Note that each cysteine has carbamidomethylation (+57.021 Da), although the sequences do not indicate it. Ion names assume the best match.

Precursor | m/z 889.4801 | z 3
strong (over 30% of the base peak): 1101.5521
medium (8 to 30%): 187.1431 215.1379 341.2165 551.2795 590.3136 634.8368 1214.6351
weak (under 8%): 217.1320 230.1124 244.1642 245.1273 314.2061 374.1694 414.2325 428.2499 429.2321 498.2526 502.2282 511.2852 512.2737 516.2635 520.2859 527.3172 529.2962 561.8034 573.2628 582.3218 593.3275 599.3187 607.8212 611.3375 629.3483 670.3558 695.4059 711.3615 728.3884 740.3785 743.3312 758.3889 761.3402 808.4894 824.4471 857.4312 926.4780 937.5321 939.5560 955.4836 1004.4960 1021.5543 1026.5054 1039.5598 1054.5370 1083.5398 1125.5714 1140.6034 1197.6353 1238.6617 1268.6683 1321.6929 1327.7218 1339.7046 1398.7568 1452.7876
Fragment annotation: y2 (244.1642) | y3 (341.2165) | y4 (428.2499) | y5 (529.2962) | y7 (728.3884) | y8 (857.4312) | y9 (1004.4960) | y10 (1101.5521) | y10++ (551.2795) | y11 (1214.6351) | y11++ (607.8212) | y12 (1327.7218) | y13 (1398.7568) | b2 (215.1379) | b3 (314.2061) | b4 (429.2321) | b5 (516.2635) | b6 (629.3483) | b7 (758.3889) | b9 (926.4780) | b10 (1039.5598) | b11 (1140.6034) | b12 (1197.6353) | b13 (1268.6683) | b14 (1339.7046) | b15 (1452.7876) | y5-H2O (511.2852) | y5-NH3 (512.2737) | y6-H2O (582.3218) | y7-NH3 (711.3615) | y10-H2O (1083.5398) | b5-H2O (498.2526) | b6-H2O (611.3375) | b7-H2O (740.3785) | b10-H2O (1021.5543) | b14-H2O (1321.6929) | a2 (187.1431) | int(PF-CO) (217.1320) | int(TGA) (230.1124) | int(PF) (245.1273) | int(PFE) (374.1694) | int(PFEQ) (502.2282) | int(PFEQA) (573.2628)
Call: TIVDSIEPALTGAALIPFEQATSPPK
Confidence: 0.99
Other possibilities: none in contention
PTMs: none; Elemental formula: C121H196N28O39; Theoretical neutral mass: 2665.4214 Da; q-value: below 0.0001; Order not fixed by the main ion series: T1-I2, P8-A9, Q20-A21, P25-K26

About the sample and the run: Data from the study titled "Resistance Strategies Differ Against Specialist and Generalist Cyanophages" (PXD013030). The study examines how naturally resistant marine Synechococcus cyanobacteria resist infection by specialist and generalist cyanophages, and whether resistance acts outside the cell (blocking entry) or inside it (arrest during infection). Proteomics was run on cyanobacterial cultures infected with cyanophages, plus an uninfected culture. Sample details: organism: Synechococcus; treatment: cyanophage infection. Protease: trypsin. Note that the data were acquired on Q Exactive with HCD fragmentation.